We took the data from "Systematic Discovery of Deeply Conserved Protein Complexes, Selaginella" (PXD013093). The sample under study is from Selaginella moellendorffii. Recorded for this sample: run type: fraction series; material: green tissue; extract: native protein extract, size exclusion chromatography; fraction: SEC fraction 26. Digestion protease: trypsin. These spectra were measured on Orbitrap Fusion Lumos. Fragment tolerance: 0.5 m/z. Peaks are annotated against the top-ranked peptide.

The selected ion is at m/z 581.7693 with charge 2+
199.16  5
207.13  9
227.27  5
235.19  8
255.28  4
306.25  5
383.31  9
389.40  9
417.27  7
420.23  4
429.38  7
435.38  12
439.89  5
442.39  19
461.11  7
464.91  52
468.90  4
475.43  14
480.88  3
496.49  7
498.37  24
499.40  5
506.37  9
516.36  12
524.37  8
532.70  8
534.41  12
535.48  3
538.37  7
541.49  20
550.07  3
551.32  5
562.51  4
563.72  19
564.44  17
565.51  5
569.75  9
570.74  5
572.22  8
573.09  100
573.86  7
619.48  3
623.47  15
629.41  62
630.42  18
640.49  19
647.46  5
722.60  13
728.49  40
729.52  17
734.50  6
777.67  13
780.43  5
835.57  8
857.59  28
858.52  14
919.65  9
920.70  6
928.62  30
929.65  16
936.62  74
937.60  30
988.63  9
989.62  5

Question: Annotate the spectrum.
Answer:
y3	383.31
y4	498.37
y5	629.41
y6	728.49
y7	857.59
y7++	429.38
y8	928.62
y8++	464.91
y9++	538.37
b2	235.19
b3	306.25
b4	435.38
b5	534.41
b7	780.43
b9	988.63
b4-H2O	417.27
b5-H2O	516.36
b6-H2O	647.46
a2	207.13
a5	506.37
p-H2O++	573.09
y4 iso1	499.40
b5 iso1	535.48
y5 iso1	630.42
y6 iso1	729.52
y7 iso1	858.52
y8 iso1	929.65
b9 iso1	989.62

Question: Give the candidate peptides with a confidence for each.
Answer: SFAEVMDAHR - 0.99

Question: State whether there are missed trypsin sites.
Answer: None were missed.

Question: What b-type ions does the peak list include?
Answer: b2, b3, b4, b5, b7 and b9.